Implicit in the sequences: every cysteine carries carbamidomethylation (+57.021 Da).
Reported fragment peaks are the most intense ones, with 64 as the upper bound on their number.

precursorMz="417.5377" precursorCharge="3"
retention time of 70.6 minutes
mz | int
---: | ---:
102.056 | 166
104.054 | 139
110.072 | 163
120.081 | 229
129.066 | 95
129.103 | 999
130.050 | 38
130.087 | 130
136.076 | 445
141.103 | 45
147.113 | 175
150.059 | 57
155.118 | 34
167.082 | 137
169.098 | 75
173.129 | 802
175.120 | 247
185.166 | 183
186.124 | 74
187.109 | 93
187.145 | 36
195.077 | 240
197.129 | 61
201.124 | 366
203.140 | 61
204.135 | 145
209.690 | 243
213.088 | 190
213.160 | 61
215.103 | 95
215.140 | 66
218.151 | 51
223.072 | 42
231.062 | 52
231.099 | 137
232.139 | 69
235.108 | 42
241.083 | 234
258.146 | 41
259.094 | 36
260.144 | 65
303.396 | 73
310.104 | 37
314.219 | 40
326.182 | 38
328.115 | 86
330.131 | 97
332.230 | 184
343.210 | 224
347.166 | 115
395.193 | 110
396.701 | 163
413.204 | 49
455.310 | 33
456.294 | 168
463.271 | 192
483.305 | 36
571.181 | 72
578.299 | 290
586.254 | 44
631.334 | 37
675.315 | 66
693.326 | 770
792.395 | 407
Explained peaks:
ion	m/z
y1+	147.113
y2+	204.135
y3+	332.230
y4+	463.271
y4++	232.139
y5+	578.299
y6+	693.326
y6++	347.166
y7+	792.395
y7++	396.701
b2+	259.094
y1-H2O+	129.103
y1-NH3+	130.087
y2-H2O+	186.124
y2-NH3+	187.109
y3-H2O+	314.219
y6-H2O+	675.315
b2-H2O+	241.083
b3-H2O+	328.115
a1+	102.056
a2+	231.099
internal VDD	330.131
immonium M	104.054
First choice: EESLVDDMKGK [99%]
Modifications: none; Error: +4.2 ppm; Matched intensity: 48%; Backbone bonds with an ion: 8 of 10; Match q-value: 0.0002; Protein: Glutamate dehydrogenase, mitochondrial (Gdh, P54385); Residues: 73-83; Species: Drosophila melanogaster; Observed mass: 1249.591 Da; Residues whose order the peaks leave open: S3-L4

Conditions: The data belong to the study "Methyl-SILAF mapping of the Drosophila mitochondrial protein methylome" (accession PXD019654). Material from Drosophila melanogaster was analysed. Proteins were digested with trypsin. Ion dissociation was performed by HCD.